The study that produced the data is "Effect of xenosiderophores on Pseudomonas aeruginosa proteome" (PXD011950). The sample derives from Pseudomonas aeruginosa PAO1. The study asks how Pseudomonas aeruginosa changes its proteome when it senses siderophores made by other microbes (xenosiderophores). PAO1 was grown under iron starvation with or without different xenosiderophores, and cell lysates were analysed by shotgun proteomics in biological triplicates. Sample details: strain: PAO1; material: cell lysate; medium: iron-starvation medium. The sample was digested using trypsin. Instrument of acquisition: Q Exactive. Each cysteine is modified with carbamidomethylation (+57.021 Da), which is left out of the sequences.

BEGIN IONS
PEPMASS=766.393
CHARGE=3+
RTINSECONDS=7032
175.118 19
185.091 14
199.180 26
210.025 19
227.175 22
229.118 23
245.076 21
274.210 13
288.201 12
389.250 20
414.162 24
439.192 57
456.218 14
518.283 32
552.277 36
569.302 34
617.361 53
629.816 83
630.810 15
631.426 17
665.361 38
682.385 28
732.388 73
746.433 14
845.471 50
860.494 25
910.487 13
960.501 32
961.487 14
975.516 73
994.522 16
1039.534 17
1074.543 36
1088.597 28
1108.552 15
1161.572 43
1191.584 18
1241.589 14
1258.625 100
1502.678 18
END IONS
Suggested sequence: QGGNVLLLDEPSNDLDVETLR 99%
PTMs: none
Formula: C97H161N27O37
Matched intensity: 75%
Bonds covered: 15 of 20
Protein match: Energy-dependent translational throttle protein EttA (ettA, Q9HVJ1)
Taxon: Pseudomonas aeruginosa
Order not shown by the fragments: Q1-V5, V17-E18
Peak assignments: 175.118 = y1 | 288.201 = y2 | 389.250 = y3 | 617.361 = y5 | 732.388 = y6 | 845.471 = y7 | 960.501 = y8 | 1074.543 = y9 | 1161.572 = y10 | 1258.625 = y11 | 629.816 = y11 2+ | 1502.678 = y13 | 456.218 = b5 | 569.302 = b6 | 682.385 = b7 | 910.487 = b9 | 1039.534 = b10 | 1241.589 = y11-NH3 | 439.192 = b5-NH3 | 552.277 = b6-NH3 | 665.361 = b7-NH3 | 185.091 = PS internal | 199.180 = LL-CO internal | 227.175 = LL internal | 229.118 = LD internal | 245.076 = DE internal | 414.162 = PSND internal